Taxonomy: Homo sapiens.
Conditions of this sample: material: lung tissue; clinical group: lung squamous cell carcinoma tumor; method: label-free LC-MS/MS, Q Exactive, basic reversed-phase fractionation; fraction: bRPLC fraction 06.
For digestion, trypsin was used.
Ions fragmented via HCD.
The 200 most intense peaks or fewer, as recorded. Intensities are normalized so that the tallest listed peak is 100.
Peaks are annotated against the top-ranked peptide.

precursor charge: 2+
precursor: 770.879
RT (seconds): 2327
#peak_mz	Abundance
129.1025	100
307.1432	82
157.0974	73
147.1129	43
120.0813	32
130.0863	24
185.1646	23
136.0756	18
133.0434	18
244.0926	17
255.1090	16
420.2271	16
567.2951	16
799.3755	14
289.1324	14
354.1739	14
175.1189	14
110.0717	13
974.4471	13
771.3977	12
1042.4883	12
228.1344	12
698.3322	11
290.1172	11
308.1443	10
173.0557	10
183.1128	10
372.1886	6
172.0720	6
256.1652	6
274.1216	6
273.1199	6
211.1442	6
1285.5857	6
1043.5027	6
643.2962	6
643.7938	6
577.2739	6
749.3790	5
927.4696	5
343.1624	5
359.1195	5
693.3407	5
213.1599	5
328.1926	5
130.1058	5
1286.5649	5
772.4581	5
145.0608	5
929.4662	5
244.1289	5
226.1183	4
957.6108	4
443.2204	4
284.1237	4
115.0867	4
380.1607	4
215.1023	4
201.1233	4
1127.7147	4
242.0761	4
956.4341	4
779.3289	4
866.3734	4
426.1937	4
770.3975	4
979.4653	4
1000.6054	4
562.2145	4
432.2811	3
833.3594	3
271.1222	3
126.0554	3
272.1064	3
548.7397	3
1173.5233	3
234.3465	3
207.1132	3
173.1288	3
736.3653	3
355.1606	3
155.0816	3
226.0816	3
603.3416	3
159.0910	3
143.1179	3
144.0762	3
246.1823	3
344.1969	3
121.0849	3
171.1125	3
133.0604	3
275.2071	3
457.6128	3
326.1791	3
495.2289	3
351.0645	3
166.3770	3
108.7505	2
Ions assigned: 120.0813 immonium F | 121.0849 immonium F M+1 | 129.1025 a1 | 130.0863 y1-NH3 | 130.1058 a1 M+1 | 133.0434 immonium C(cam) | 147.1129 y1 | 157.0974 b1 | 215.1023 internal VD | 244.0926 internal DQ | 244.1289 internal DK | 256.1652 b2 | 274.1216 internal IC(+57.02) | 289.1324 y2-H2O | 290.1172 y2-NH3 | 307.1432 y2 | 308.1443 y2 M+1 | 343.1624 internal VDQ | 359.1195 internal DQD | 372.1886 internal QDK | 380.1607 internal TMF | 420.2271 y3 | 567.2951 y4 | 577.2739 y9-NH3 2+ | 643.2962 y10 2+ | 643.7938 y10 2+ M+1 | 698.3322 y5 | 799.3755 y6 | 927.4696 y7 | 956.4341 b8-H2O | 974.4471 b8 | 1042.4883 y8 | 1285.5857 y10
Peptide matches:
1) (+43.01)-LVDQDKTMFIC(+57.02)K (very strong, 99%)
Modifications: carbamylation on the N-terminus and carbamidomethylation on C11
Chemical formula: C66H109N17O21S2
Theoretical neutral mass: 1539.7425 Da
Explained intensity: 63%
Bond coverage: 10 of 11
Protein match: Complement factor I (CFI, P05156)
Location: 131-142
Organism: Homo sapiens
Stretches of unproven order: D3-Q4